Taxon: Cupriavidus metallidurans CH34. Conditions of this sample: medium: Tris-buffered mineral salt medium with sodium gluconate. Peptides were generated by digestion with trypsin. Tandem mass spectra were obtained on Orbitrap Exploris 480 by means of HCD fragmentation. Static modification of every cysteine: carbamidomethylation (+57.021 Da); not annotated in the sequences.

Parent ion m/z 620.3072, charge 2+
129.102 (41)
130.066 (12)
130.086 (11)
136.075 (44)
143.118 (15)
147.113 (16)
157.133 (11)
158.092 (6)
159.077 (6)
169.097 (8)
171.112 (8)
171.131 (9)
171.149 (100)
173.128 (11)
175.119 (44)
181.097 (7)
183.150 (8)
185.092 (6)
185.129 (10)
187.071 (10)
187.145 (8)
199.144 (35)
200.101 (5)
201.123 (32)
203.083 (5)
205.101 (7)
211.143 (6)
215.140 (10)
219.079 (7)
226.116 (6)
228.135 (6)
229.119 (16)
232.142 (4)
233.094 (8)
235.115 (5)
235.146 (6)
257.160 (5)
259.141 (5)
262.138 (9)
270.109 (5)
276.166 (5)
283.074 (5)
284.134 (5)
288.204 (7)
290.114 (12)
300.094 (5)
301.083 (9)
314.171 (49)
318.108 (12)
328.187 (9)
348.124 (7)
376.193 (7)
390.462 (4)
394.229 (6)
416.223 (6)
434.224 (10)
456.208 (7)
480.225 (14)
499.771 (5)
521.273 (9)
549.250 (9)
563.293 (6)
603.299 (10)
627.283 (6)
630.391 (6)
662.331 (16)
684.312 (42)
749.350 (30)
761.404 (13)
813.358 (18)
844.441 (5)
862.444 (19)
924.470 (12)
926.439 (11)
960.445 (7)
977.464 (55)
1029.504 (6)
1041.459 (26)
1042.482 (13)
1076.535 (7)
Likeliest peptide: VVDLEGFGM(+15.99)TR, secure
Precursor error: +2.7 ppm | Cleavages seen: 7 of 10 | Taxon: Cupriavidus metallidurans | Observed mass: 1238.600 Da | Order not fixed by the main ion series: G6-F7, G8-M9
Ions assigned: 171.149 -> a2 | 977.464 -> y9-64 | 314.171 -> b3 | 175.119 -> y1 | 684.312 -> y6 | 199.144 -> b2 | 1041.459 -> y9 | 862.444 -> y8-64 | 813.358 -> y7 | 480.225 -> y4 | 926.439 -> y8 | 328.187 -> internal VDL | 1076.535 -> y10-64 | 158.092 -> y1-17 | 563.293 -> y5-64 | 416.223 -> y4-64 | 276.166 -> y2 | 259.141 -> y2-17